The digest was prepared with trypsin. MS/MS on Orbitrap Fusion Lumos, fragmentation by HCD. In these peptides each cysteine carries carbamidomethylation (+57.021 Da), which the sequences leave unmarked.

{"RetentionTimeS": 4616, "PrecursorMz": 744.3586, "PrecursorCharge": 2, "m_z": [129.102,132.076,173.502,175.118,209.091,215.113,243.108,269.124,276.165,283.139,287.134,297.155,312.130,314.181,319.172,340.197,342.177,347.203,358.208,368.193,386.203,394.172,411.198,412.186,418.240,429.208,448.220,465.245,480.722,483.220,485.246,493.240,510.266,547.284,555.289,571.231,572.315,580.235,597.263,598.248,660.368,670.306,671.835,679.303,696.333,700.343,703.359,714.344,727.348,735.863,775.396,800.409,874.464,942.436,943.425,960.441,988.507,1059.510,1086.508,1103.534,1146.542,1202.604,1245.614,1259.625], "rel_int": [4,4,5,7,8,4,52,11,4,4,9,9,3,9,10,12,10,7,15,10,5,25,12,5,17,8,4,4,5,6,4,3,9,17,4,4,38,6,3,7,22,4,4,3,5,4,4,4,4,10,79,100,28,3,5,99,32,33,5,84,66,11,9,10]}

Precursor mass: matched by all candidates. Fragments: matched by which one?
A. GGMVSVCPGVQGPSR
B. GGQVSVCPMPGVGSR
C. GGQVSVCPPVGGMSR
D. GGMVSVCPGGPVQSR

GGQVSVCPMPGVGSR, listed as B.

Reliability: very high, 99%
Assignments:
* 800.409 = y8
* 960.441 = y9
* 1146.542 = y11
* 243.108 = b3
* 572.315 = y6
* 1059.510 = y10
* 418.240 = y4
* 411.198 = b5-H2O
* 342.177 = b4
* 319.172 = y3
* 314.181 = a4
* 510.266 = b6-H2O
* 1245.614 = y12
* 429.208 = b5
* 175.118 = y1
* 412.186 = b5-NH3
* 943.425 = y9-NH3
* 480.722 = y9²⁺
* 555.289 = y6-NH3
* 215.113 = a3
* 670.306 = b7-H2O
* 703.359 = y7
* 942.436 = y9-H2O
Probably co-isolated: AGTGVDNVDLEAATR [z=2] - y2 276.165, b4 287.134, y3 347.203, b5 386.203, y5 547.284, y6 660.368, b8 714.344, y7 775.396, y8 874.464, y9 988.507, y10 1103.534, y11 1202.604, y12 1259.625